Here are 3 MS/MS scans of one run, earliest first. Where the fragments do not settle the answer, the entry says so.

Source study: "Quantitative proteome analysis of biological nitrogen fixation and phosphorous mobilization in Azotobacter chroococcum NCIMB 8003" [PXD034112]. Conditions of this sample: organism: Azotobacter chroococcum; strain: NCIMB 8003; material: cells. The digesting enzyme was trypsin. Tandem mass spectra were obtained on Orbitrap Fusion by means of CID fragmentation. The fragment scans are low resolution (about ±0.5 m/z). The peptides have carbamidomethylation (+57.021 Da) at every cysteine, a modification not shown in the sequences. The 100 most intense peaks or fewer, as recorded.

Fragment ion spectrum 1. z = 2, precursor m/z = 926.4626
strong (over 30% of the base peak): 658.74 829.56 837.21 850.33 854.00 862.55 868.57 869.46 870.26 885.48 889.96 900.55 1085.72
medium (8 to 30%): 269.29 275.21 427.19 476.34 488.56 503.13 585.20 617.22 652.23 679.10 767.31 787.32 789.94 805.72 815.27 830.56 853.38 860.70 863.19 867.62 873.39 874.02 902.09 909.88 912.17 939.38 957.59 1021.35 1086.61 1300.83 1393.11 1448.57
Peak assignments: 275.21 y2, 829.56 y8, 957.59 y9, 1085.72 y10, 658.74 y12²⁺, 787.32 y15²⁺, 652.23 b6, 767.31 b7, 1448.57 b14, 853.38 b16²⁺, 830.56 y8+i, 1086.61 y10+i
Rank 1: MFGSNDDKKPAEAGEKK (0.98)

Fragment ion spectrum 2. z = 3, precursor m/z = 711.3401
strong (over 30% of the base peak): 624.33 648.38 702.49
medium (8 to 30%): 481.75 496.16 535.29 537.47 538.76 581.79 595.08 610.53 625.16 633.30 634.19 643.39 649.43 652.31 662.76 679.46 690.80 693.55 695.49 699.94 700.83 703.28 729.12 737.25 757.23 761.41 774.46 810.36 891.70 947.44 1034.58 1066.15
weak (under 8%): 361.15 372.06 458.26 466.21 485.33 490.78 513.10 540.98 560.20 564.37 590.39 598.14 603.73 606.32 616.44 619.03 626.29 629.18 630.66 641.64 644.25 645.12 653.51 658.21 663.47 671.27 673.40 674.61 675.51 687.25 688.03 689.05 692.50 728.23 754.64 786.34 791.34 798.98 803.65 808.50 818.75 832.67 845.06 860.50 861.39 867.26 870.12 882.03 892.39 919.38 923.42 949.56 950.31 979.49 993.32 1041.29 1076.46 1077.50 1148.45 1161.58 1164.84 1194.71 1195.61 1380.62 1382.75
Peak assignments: 496.16 y4, 624.33 y6, 481.75 y9²⁺, 737.25 y13²⁺, 949.56 y16²⁺, 513.10 b4, 1041.29 b8, 1380.62 b11, 690.80 b11²⁺, 979.49 b17²⁺, 606.32 y6-H2O, 537.47 y10-H2O²⁺, 774.46 b13-H2O²⁺, 761.41 a6, 595.08 y15³⁺ or y11-H2O²⁺, 625.16 y6+i
Rank 1: FSDYFEHDEPLKGAPSHR (0.98)

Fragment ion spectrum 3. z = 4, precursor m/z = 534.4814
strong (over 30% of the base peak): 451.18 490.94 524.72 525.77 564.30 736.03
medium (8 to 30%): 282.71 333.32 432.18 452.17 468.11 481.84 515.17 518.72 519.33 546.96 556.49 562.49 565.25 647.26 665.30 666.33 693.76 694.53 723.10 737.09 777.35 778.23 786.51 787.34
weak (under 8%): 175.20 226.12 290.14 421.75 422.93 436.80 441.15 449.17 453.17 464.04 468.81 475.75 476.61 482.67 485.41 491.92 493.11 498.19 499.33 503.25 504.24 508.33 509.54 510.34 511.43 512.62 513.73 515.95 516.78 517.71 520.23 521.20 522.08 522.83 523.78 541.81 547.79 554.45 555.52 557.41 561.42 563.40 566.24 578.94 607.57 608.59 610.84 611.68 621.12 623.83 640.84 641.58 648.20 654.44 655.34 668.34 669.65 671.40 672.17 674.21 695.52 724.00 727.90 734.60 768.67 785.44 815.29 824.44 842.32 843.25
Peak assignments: none
Rank 1: not identified